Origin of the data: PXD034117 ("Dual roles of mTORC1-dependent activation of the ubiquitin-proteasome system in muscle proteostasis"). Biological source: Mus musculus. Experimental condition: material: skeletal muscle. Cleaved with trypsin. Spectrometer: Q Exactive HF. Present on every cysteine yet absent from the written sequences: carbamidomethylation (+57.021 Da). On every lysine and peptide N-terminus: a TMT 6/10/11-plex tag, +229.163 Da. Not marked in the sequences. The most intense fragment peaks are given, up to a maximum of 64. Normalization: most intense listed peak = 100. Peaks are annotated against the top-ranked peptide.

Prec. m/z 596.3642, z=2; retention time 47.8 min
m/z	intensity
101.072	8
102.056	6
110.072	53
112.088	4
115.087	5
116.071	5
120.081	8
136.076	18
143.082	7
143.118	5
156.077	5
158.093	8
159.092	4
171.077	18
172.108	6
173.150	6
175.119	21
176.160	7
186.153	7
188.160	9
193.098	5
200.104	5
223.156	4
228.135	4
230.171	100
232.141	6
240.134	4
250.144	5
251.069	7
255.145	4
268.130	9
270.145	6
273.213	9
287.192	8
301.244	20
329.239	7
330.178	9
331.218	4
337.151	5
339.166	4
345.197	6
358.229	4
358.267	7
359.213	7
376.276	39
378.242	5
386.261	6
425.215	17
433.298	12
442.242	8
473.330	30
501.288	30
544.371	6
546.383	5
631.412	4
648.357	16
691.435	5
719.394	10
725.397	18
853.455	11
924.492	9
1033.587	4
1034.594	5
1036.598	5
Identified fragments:
y1	376.28
y2	473.33
y3	544.37
y4	691.44
b1	287.19
b2	386.26
b3	501.29
b4	648.36
b5	719.39
a2	358.27
imm F	120.08
cleaved tag	230.17
Proposed peptide: GVDFAPK
Posterior probability: 99%
Close rivals: none
Monoisotopic mass: 1190.7065 Da
Mass error: +6.2 ppm
Cleavages seen: 6 of 6
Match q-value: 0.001
Residues whose order the peaks leave open: none